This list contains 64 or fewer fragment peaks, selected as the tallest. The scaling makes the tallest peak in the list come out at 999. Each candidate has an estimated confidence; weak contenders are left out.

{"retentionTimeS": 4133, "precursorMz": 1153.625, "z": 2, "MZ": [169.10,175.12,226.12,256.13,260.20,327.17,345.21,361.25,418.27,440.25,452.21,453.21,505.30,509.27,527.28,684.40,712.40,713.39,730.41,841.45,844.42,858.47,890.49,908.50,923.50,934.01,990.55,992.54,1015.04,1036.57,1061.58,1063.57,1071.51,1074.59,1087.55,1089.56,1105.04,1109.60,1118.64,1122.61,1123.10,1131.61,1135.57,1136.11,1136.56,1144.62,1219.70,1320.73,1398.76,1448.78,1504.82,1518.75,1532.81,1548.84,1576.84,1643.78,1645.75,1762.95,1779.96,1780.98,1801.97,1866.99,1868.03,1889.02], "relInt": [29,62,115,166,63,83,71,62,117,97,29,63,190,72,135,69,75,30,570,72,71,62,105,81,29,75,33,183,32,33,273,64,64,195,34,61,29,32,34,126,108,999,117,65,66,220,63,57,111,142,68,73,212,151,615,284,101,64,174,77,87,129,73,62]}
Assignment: [+57.0215]-TPALSPQRPLTTQQPQSGTLK, probability 85%
Elemental formula: C99H168N30O33
Theoretical neutral mass: 2305.2390 Da
Backbone bonds with an ion: 15 of 20
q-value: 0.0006
Organism: Mus musculus
Order not shown by the fragments: P6-R8, P9-L10, P15-Q16, L20-K21
What each peak is: 169.10 is int PA; 226.12 is int PQ; 256.13 is b2; 260.20 is y2; 327.17 is b3; 361.25 is y3; 418.27 is y4; 440.25 is b4; 505.30 is y5; 509.27 is b5-H2O; 527.28 is b5; 712.40 is y7-H2O; 713.39 is y7-NH3; 730.41 is y7; 841.45 is y8-NH3; 858.47 is y8; 890.49 is y16++; 908.50 is b8; 934.01 is y17++; 990.55 is y18++; 1015.04 is b19-H2O++; 1074.59 is y20++; 1118.64 is b10; 1144.62 is precursor-H2O++; 1219.70 is b11; 1320.73 is b12; 1398.76 is y13; 1448.78 is b13; 1548.84 is a14; 1576.84 is b14; 1762.95 is y16-NH3; 1779.96 is y16; 1801.97 is b16; 1866.99 is y17; 1889.02 is b17

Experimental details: Sample species: Mus musculus. Sample conditions: genotype: wild type. Digestion was done with trypsin. Acquired on Q Exactive Plus with HCD.